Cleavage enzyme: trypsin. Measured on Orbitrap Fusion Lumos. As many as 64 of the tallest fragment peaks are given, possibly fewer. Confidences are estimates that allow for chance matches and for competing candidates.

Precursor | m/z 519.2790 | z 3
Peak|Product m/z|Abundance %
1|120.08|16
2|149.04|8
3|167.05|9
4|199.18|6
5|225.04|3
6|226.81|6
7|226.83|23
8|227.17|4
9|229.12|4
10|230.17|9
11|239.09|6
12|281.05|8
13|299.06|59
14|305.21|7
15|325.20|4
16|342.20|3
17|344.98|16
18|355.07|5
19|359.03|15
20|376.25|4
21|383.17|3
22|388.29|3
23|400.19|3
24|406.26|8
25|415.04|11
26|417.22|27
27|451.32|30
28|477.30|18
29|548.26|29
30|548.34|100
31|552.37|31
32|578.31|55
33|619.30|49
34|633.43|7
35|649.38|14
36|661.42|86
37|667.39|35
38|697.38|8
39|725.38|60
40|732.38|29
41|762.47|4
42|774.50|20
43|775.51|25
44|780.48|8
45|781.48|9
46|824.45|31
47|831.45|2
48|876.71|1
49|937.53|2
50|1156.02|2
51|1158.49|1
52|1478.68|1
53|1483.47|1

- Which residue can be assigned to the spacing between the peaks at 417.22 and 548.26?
  Here the gap is 131.04, a match for methionine (M) with its residue mass of 131.04.

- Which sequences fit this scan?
  - [TMTpro]-ASDFVLAMGQGR (99%)

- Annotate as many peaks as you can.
  m/z 120.08: F immonium
m/z 305.21: whole tag
m/z 376.25: b(1)
m/z 400.19: y(4)-NH3
m/z 417.22: y(4)
m/z 548.26: y(5)
m/z 578.31: b(3)
m/z 619.30: y(6)
m/z 697.38: a(4)
m/z 725.38: b(4)
m/z 732.38: y(7)
m/z 824.45: b(5)
m/z 831.45: y(8)
m/z 937.53: b(6)
Probably mixed in: [TMTpro]-TAAILLDTK[TMTpro], charge 3, m/z 518.66; its peaks: y(1) 451.32, b(2) 477.30, b(3) 548.34, y(2) 552.37, b(4) 661.42, y(3) 667.39, b(5) 774.50, y(4) 780.48